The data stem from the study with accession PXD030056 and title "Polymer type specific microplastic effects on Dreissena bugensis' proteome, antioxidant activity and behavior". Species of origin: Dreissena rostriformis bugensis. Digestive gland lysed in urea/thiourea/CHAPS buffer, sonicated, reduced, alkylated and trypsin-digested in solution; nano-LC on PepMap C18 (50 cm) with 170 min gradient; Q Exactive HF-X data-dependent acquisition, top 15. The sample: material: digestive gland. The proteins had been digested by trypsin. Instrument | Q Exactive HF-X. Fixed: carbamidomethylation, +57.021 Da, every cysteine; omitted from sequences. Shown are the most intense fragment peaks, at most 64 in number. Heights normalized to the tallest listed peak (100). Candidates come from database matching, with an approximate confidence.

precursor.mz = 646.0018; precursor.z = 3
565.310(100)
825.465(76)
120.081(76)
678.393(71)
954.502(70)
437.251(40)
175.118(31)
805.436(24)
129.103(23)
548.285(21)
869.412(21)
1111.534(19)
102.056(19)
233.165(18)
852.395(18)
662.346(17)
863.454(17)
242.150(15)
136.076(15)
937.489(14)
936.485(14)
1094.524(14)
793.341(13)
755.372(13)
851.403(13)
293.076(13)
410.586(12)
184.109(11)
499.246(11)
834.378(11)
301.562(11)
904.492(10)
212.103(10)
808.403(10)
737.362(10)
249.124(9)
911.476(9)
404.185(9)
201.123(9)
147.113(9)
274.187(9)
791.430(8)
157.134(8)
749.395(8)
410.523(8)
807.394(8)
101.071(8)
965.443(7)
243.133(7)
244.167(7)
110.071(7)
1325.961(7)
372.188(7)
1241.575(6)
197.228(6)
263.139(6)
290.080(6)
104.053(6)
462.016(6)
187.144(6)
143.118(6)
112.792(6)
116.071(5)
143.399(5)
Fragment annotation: 101.071 -> immonium Q, 102.056 -> immonium E, 120.081 -> immonium F, 136.076 -> immonium Y, 175.118 -> y1, 184.109 -> a2, 212.103 -> b2, 242.150 -> int. LQ, 243.133 -> int. IE, 263.139 -> int. YV, 274.187 -> y2, 437.251 -> y3, 548.285 -> y4-NH3, 565.310 -> y4, 678.393 -> y5, 805.436 -> y13^2, 825.465 -> y6, 851.403 -> b8-H2O, 852.395 -> b8-NH3, 869.412 -> b8, 911.476 -> y15^2, 936.485 -> y7-H2O, 937.489 -> y7-NH3, 954.502 -> y7, 1094.524 -> b10-NH3, 1111.534 -> b10, 1241.575 -> b11-NH3
Best hit: NPDLRDGTIEFLQYVR
ID confidence: 99%
Modified residues: none; Molecular formula: C86H134N24O27; Mass error: -0.8 ppm; Matched intensity: 68%; Bond coverage: 11 of 15; Observed mass: 1934.984 Da; Termini: one end was not made by the enzyme